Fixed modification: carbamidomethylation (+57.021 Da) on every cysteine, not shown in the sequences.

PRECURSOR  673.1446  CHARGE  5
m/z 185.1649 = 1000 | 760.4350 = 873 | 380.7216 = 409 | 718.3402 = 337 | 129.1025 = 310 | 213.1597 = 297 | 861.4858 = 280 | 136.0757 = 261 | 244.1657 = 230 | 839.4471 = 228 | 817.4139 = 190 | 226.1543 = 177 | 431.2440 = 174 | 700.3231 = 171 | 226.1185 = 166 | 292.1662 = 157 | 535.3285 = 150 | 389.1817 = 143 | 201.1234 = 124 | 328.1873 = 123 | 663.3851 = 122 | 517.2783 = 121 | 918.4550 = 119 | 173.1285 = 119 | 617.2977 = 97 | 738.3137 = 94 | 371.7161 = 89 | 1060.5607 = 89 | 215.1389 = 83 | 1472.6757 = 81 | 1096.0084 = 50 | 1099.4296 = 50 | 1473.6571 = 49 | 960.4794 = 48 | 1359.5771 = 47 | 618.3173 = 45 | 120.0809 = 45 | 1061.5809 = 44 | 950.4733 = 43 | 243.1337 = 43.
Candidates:
* LVDMYKEAYESIEIPKFEDTVTPQYKPK - 90%
Molecular formula: C155H237N33O48S
Monoisotopic mass: 3360.6839 Da
Error: +0.8 ppm
Bonds covered: 10 of 27
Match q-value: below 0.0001
Protein: ATP synthase subunit d, mitochondrial (LOC101248453, A0A3Q7J0T5)
Measured neutral mass: 3360.687 Da
Order not shown by the fragments: L1-V2, M4-A8, Y9-E10, S11-I14, P15-V21, Y25-K26, P27-K28
Assignments: 120.0809 -> immonium F; 129.1025 -> y1-H2O; 136.0757 -> immonium Y; 173.1285 -> int(SI-CO); 185.1649 -> a2; 201.1234 -> int(SI); 213.1597 -> b2; 215.1389 -> int(IE-CO); 226.1185 -> int(PQ); 226.1543 -> y2-H2O; 243.1337 -> int(IE); 244.1657 -> y2; 292.1662 -> int(YK); 328.1873 -> b3; 380.7216 -> y6++; 389.1817 -> int(PQY); 431.2440 -> y7++; 517.2783 -> int(PQYK); 535.3285 -> y4; 617.2977 -> int(PKFED); 663.3851 -> y5; 718.3402 -> int(PKFEDT); 760.4350 -> y6; 839.4471 -> y14++; 861.4858 -> y7; 950.4733 -> b8; 1060.5607 -> y18++

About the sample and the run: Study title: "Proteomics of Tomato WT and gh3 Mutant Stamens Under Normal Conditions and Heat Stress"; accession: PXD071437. The material is from Solanum lycopersicum. Sample details: strain: Micro-Tom; material: stamens from 10 mm floral buds. Proteins were digested with trypsin. MS/MS acquired on Q Exactive.